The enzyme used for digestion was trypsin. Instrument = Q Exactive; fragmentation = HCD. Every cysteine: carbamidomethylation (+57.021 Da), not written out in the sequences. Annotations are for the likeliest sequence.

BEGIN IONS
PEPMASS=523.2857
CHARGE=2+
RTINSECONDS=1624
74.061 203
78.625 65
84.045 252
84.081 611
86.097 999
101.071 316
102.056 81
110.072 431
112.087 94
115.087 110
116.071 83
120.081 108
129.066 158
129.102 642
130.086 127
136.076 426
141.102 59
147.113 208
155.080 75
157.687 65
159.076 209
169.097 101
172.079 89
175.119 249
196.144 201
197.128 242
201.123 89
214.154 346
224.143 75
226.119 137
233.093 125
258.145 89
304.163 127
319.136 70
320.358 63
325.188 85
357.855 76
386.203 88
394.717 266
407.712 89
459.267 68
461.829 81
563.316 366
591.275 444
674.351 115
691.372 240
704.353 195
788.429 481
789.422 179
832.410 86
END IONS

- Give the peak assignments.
  74.061: a1
84.045: immonium Q-NH3
86.097: immonium L/I
101.071: immonium Q
112.087: immonium R-NH3
159.076: b2
175.119: y1
258.145: b3
325.188: internal VPQ
386.203: y7-NH3 2+
394.717: y7 2+
563.316: y5
674.351: y6-NH3
691.372: y6
788.429: y7

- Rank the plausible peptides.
  TGVPQSTLSR
Confidence in the match: very high